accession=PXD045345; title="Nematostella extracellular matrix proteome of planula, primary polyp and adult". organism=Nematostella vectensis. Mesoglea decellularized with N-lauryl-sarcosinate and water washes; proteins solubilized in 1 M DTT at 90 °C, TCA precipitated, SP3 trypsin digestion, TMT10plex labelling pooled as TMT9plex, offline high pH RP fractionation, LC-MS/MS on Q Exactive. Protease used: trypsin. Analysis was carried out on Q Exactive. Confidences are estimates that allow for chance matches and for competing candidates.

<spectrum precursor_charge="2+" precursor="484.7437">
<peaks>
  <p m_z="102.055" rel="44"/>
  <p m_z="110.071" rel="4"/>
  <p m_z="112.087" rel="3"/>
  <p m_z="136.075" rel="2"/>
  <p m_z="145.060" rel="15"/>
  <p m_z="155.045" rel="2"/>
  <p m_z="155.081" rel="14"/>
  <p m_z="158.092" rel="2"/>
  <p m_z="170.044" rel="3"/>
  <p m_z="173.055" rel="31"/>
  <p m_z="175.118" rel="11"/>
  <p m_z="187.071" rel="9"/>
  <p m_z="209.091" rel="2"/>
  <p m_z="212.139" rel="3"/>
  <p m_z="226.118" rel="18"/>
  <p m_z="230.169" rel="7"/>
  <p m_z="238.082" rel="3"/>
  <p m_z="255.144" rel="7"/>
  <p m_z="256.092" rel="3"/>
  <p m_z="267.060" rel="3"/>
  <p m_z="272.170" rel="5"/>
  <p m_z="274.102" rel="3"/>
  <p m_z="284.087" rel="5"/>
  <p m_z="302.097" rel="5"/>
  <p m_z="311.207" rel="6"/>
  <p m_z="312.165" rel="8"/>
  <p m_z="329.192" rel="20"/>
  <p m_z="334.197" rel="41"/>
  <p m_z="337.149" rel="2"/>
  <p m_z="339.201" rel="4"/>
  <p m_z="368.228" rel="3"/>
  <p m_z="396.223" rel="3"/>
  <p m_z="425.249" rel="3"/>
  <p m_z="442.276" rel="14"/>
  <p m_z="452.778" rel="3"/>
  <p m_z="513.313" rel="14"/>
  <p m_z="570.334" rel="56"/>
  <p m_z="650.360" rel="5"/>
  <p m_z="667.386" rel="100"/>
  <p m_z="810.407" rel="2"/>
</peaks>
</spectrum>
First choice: DGEPGALGPR
Conf.: 0.99
PTMs: none
Chemical formula: C40H65N13O15
Precursor mass error: +0.6 ppm
Matched intensity: 91%
Cleavages seen: 8 of 9
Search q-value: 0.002
Protein match: Fibrillar collagen NC1 domain-containing protein (NEMVEDRAFT_v1g240903, A7RV65)
Position in protein: 891-900
Taxon: Nematostella vectensis
Residues whose order the peaks leave open: D1-G2
Annotation: 175.118 [y(1)]; 272.170 [y(2)]; 329.192 [y(3)]; 442.276 [y(4)]; 513.313 [y(5)]; 570.334 [y(6)]; 667.386 [y(7)]; 334.197 [y(7)(2+)]; 173.055 [b(2)]; 302.097 [b(3)]; 158.092 [y(1)-17]; 255.144 [y(2)-17]; 312.165 [y(3)-17]; 425.249 [y(4)-17]; 650.360 [y(7)-17]; 155.045 [b(2)-18]; 284.087 [b(3)-18]; 145.060 [a(2)]; 274.102 [a(3)]; 155.081 [int(PG)]; 187.071 [int(GE)]; 226.118 [int(PGA)]; 339.201 [int(PGAL)]; 396.223 [int(PGALG)]; 102.055 [immonium E]; 112.087 [immonium R-17]